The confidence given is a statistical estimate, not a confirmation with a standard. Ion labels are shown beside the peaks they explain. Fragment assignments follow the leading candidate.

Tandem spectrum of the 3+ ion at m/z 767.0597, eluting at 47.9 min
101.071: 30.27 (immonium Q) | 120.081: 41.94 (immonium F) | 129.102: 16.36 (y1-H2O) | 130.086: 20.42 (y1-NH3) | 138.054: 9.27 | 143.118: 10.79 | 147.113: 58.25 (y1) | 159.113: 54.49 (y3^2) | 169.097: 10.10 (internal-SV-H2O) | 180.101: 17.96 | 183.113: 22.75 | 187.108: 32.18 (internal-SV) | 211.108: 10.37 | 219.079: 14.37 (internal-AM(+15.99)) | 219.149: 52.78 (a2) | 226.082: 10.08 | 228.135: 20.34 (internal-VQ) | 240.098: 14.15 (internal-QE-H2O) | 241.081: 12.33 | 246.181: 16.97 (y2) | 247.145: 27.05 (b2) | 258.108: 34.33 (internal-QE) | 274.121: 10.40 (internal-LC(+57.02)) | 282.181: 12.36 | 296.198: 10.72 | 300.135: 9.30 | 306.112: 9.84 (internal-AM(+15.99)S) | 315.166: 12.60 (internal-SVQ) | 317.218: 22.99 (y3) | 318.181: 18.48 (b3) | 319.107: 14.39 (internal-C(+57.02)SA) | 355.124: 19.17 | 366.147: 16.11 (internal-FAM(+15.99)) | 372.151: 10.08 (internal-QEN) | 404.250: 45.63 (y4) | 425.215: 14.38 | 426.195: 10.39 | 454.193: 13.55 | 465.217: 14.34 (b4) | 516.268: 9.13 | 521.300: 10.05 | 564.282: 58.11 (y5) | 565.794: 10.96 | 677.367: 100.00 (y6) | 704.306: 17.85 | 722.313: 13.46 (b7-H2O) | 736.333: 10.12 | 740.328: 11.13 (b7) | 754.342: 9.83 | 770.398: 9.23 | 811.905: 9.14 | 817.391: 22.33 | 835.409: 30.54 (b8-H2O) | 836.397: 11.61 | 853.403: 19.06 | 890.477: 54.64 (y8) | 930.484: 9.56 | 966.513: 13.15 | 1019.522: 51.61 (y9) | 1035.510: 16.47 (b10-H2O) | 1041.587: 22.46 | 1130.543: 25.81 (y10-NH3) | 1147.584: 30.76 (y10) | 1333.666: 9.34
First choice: VFAM(+15.99)SSTLISVQENVLC(+57.02)SAVK, probability 99%
Formula: C99H167N25O33S2
Monoisotopic mass: 2298.1600 Da
Error: -1.2 ppm
Intensity explained: 73%
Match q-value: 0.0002
Protein: LOW QUALITY PROTEIN: complement C3 (LOC106605127, A0ABM3ETE3)
Residues: 1086-1106
Stretches of unproven order: V1-F2, S5-T7, L8-V11, N14-V15

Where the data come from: Sample species: Salmo salar. Experimental condition: material: blood serum. The proteins were cleaved with trypsin. Instrument used: Q Exactive. Fragmentation used: HCD.